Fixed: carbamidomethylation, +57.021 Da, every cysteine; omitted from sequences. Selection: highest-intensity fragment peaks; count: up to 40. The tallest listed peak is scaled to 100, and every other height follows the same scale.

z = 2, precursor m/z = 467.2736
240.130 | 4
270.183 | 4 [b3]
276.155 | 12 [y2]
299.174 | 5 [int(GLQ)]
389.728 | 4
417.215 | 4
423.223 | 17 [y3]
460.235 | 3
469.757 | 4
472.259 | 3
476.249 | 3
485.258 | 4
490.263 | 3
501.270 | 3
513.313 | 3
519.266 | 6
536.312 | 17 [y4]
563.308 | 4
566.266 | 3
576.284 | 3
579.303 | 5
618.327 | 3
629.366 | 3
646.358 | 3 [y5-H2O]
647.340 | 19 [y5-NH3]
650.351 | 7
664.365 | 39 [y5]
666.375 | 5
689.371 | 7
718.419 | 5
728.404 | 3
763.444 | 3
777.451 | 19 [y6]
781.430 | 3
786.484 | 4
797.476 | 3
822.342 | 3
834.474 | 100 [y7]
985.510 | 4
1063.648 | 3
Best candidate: VGLQIFEK (99%)
Mods: none | Formula: C44H72N10O12 | Bonds covered: 6 of 7 | Protein match: Fructose-bisphosphate aldolase class 1 (fda, A5FLD7) | Position in protein: 165-172 | Organism: Flavobacterium johnsoniae | Measured neutral mass: 932.533 Da

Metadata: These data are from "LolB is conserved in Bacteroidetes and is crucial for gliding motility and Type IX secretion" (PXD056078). Source species: Flavobacterium johnsoniae. Proteolysis was carried out with trypsin. Data acquired on timsTOF Pro.